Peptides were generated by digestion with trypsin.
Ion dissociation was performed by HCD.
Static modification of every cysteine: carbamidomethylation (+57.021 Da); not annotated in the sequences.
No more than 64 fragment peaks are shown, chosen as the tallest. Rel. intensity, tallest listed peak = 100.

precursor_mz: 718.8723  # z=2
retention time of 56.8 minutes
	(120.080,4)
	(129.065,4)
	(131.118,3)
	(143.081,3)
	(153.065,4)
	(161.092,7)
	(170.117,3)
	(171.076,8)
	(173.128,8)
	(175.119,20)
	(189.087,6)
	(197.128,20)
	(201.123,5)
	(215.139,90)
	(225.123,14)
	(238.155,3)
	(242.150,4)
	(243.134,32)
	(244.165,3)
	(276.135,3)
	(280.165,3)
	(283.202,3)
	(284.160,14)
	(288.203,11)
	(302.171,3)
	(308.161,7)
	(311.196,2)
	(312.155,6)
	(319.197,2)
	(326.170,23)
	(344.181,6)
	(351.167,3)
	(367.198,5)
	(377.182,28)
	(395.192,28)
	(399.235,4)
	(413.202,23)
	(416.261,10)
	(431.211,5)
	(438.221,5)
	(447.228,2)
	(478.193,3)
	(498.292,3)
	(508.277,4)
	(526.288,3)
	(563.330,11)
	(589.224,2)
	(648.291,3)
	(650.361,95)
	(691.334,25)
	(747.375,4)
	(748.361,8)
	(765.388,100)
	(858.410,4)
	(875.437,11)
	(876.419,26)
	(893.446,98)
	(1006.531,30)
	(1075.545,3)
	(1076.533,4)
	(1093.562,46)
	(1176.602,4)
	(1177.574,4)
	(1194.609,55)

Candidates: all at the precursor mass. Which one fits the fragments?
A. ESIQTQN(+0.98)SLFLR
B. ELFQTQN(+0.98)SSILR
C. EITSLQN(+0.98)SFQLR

Pick C, EITSLQN(+0.98)SFQLR.

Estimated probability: 99%
What each peak is: {"175.119": "y1 +R", "288.203": "y2 +L", "416.261": "y3 +Q", "563.330": "y4 +F", "650.361": "y5 +S", "765.388": "y6 +N(+0.98)", "893.446": "y7 +Q", "447.228": "y7^2", "1006.531": "y8 +L", "1093.562": "y9 +S", "1194.609": "y10 +T", "243.134": "b2 +EI", "344.181": "b3 +T", "431.211": "b4 +S", "399.235": "y3-NH3", "747.375": "y6-H2O", "748.361": "y6-NH3", "875.437": "y7-H2O", "876.419": "y7-NH3", "438.221": "y7-H2O^2", "1075.545": "y9-H2O", "1076.533": "y9-NH3", "1176.602": "y10-H2O", "1177.574": "y10-NH3", "225.123": "b2-H2O", "326.170": "b3-H2O", "413.202": "b4-H2O", "526.288": "b5-H2O", "215.139": "a2", "161.092": "internal TS-CO", "171.076": "internal TS-H2O", "173.128": "internal SL-CO", "189.087": "internal TS", "201.123": "internal SL", "242.150": "internal LQ", "276.135": "internal FQ", "284.160": "internal ITS-H2O", "302.171": "internal ITS", "478.193": "internal QN(+0.98)SF", "120.080": "imm F"}